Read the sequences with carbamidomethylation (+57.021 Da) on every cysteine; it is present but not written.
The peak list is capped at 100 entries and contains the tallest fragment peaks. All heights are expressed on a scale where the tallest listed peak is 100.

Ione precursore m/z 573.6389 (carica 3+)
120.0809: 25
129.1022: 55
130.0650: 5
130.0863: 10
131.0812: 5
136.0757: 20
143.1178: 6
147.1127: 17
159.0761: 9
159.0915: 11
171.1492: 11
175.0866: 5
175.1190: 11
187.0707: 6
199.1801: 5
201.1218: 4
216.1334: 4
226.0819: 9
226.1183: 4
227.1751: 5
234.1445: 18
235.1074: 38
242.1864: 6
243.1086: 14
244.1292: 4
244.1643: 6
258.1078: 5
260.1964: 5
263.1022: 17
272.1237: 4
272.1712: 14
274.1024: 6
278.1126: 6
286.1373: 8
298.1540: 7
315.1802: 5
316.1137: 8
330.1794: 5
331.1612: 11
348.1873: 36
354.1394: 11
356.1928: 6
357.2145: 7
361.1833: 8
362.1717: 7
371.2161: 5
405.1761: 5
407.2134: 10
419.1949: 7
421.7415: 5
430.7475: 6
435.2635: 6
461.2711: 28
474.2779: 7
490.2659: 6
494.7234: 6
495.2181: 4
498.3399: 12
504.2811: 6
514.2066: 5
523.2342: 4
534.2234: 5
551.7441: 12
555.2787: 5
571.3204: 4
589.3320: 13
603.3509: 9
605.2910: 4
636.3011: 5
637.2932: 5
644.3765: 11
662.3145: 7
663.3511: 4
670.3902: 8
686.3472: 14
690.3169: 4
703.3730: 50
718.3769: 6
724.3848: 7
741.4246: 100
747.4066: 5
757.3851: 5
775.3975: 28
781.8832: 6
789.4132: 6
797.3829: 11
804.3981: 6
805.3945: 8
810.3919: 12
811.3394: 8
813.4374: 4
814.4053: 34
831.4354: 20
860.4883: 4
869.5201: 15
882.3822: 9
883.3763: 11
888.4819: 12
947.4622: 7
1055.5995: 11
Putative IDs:
- IKDFVDGLQNQINSK, near certain
Modifications: none
Formula: C75H123N21O25
Protein match: Putative lipoprotein (PBR_1964, D8DWD4)
Location: 450-464
Species: Segatella baroniae
Residues the ladder does not order: I1-K2
Matched peaks: 147.1127 = y1 | 234.1445 = y2 | 348.1873 = y3 | 461.2711 = y4 | 589.3320 = y5 | 703.3730 = y6 | 831.4354 = y7 | 242.1864 = b2 | 357.2145 = b3 | 504.2811 = b4 | 603.3509 = b5 | 718.3769 = b6 | 775.3975 = b7 | 888.4819 = b8 | 129.1022 = y1-H2O | 130.0863 = y1-NH3 | 216.1334 = y2-H2O | 330.1794 = y3-H2O | 331.1612 = y3-NH3 | 571.3204 = y5-H2O | 686.3472 = y6-NH3 | 814.4053 = y7-NH3 | 407.2134 = y7-H2O²⁺ | 244.1292 = b4-NH3²⁺ | 757.3851 = b7-H2O | 747.4066 = a7 | 860.4883 = a8 | 272.1237 = int. VDG | 286.1373 = int. DGL | 356.1928 = int. LQN | 362.1717 = int. DFV | 419.1949 = int. FVDG | 490.2659 = int. KDFV | 120.0809 = imm(F)

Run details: The sample was prepared from Segatella baroniae B14. The protein sample was treated with trypsin for digestion. The instrument was Q Exactive HF, and the fragmentation method was HCD.